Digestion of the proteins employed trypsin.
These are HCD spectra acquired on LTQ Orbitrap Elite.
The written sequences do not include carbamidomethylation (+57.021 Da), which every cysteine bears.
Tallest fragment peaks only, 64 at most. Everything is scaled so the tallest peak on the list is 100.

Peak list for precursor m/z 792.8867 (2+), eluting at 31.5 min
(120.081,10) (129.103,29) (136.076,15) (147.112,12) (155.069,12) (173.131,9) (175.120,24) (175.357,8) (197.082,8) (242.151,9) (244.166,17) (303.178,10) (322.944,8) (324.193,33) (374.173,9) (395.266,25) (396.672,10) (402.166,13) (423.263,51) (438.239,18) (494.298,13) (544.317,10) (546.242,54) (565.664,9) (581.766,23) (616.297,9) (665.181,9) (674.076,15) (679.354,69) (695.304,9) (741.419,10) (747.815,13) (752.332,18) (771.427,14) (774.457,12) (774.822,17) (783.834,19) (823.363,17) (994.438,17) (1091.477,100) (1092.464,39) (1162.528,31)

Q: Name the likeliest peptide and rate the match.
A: [Gln->pyro-Glu]-QVLVAPGNAGTACSEK
Match probability: 0.99

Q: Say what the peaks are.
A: y1-H2O (129.103) | y1 (147.112) | b3 (324.193) | a4 (395.266) | b4 (423.263) | b5 (494.298) | y11++ (546.242) | y12++ (581.766) | y6 (695.304) | y7 (752.332) | y8 (823.363) | y10 (994.438) | y11 (1091.477) | y12 (1162.528)

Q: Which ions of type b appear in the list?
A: b3, b4 and b5.

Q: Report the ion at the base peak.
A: Identity of m/z 1091.477: y11 - the last 11 residues (PGNAGTACSEK), charge 1+.